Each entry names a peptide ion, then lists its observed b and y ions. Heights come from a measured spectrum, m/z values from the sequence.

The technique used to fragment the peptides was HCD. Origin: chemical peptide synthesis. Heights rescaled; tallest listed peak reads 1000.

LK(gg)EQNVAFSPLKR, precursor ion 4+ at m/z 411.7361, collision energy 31
175.12		190 [y1]
257.18		480 [y4^2]
300.70		520 [y5^2]
303.21		90 [y2]
356.23		110 [b2]
364.19		50 [b5^2]
374.23		370 [y6^2]
409.75		790 [y7^2]
416.30		120 [y3]
459.28		120 [y8^2]
485.27		80 [b3]
513.35		1000 [y4]
516.30		20 [y9^2]
600.38		920 [y5]
613.33		130 [b4]
727.37		220 [b5]
747.45		390 [y6]
818.49		230 [y7]

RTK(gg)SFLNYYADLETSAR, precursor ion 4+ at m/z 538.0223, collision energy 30
175.12		100 [y1]
217.62		70 [y4^2]
246.16		90 [y2]
258.16		20 [b2]
282.14		20 [y5^2]
333.19		310 [y3]
338.68		10 [y6^2]
367.70		10 [b5^2]
424.24		30 [b6^2]
434.24		1000 [y4]
481.26		80 [b7^2]
500.29		40 [b3]
562.80		300 [b8^2]
563.28		630 [y5]
587.33		40 [b4]
644.33		140 [b9^2]
676.36		80 [y6]
679.85		70 [b10^2]
734.39		90 [b5]
737.36		250 [b11^2]
791.39		50 [y7]
793.90		30 [b12^2]
847.48		120 [b6]
862.43		40 [y8]
961.52		150 [b7]
1124.58		110 [b8]
1473.71		10 [b11]

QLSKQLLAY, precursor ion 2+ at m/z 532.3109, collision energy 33
182.08		1000 [y1]
242.15		140 [b2]
253.12		560 [y2]
329.18		20 [b3]
349.71		40 [b6^2]
366.20		20 [y3]
406.26		30 [b7^2]
441.77		30 [b8^2]
457.28		100 [b4]
585.34		50 [b5]
607.34		20 [y5]
698.42		150 [b6]
735.44		30 [y6]
811.50		80 [b7]
822.47		120 [y7]
882.54		60 [b8]
935.56		20 [y8]

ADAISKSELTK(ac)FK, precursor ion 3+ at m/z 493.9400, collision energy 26
147.11		10 [y1]
187.07		280 [b2]
258.11		110 [b3]
283.17		20 [y4^2]
294.18		40 [y2]
464.29		50 [y3]
511.80		90 [y8^2]
555.31		670 [y9^2]
565.33		120 [y4]
611.86		370 [y10^2]
647.37		1000 [y11^2]
678.42		70 [y5]
704.89		420 [y12^2]
802.39		30 [b8]
807.46		40 [y6]
894.49		250 [y7]
1022.59		20 [y8]
1109.62		60 [y9]

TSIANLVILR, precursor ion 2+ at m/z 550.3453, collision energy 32
175.12		110 [y1]
189.09		190 [b2]
288.20		70 [y2]
302.17		70 [b3]
373.21		30 [b4]
401.29		160 [y3]
487.25		10 [b5]
500.36		370 [y4]
600.34		20 [b6]
613.44		200 [y5]
727.48		570 [y6]
798.52		1000 [y7]
911.60		280 [y8]
998.64		50 [y9]

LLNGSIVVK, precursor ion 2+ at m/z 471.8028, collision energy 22
147.11		40 [y1]
227.18		430 [b2]
246.18		20 [y2]
341.22		40 [b3]
345.25		10 [y3]
358.72		30 [y7^2]
415.26		50 [y8^2]
545.37		10 [y5]
602.39		110 [y6]
716.43		1000 [y7]
829.51		110 [y8]

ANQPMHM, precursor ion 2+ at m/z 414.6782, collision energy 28
150.06		170 [y1]
186.09		380 [b2]
258.11		30 [y4^2]
287.12		540 [y2]
314.15		120 [b3]
379.16		30 [y6^2]
418.16		160 [y3]
515.21		1000 [y4]
643.27		100 [y5]
757.31		40 [y6]

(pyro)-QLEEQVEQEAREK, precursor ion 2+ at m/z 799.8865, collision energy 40
147.11		240 [y1]
225.12		560 [b2]
276.16		70 [y2]
354.17		690 [b3]
432.26		160 [y3]
483.21		330 [b4]
503.29		660 [y4]
611.27		70 [b5]
632.34		340 [y5]
710.34		70 [b6]
744.37		70 [y12^2]
760.39		560 [y6]
889.44		1000 [y7]
988.51		780 [y8]
1116.56		210 [y9]
1245.61		100 [y10]

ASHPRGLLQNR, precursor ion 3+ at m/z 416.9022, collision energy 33
159.08		20 [b2]
175.12		120 [y1]
289.16		30 [y2]
296.14		20 [b3]
417.22		90 [y3]
428.76		40 [y7^2]
477.29		1000 [y8^2]
530.30		40 [y4]
537.79		20 [b10^2]
545.82		190 [y9^2]
589.33		160 [y10^2]
700.41		100 [y6]

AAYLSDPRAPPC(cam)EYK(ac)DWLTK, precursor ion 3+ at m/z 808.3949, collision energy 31
143.08		50 [b2]
147.11		40 [y1]
248.16		120 [y2]
306.14		240 [b3]
361.24		40 [y3]
419.23		20 [b4]
547.32		110 [y4]
662.35		40 [y5]
739.85		40 [y11^2]
832.46		30 [y6]
901.95		1000 [y14^2]
945.48		30 [b9]
959.46		20 [y15^2]
995.52		40 [y7]
1002.98		80 [y16^2]
1059.52		50 [y17^2]
1124.56		20 [y8]
1141.05		30 [y18^2]
1381.65		10 [y10]
1478.70		20 [y11]
1549.74		10 [y12]

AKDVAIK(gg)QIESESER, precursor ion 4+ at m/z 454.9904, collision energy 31
175.12		220 [y1]
196.10		30 [y3^2]
200.14		90 [b2]
299.68		20 [b6^2]
304.16		140 [y2]
315.17		140 [b3]
391.19		730 [y3]
414.23		250 [b4]
420.75		40 [b7^2]
425.20		20 [y7^2]
484.78		60 [b8^2]
485.27		510 [b5]
520.24		260 [y4]
598.36		300 [b6]
607.27		1000 [y5]
610.30		190 [y9^2]
666.84		50 [y10^2]
736.31		280 [y6]
840.49		30 [b7]
849.39		140 [y7]
968.55		40 [b8]
977.45		80 [y8]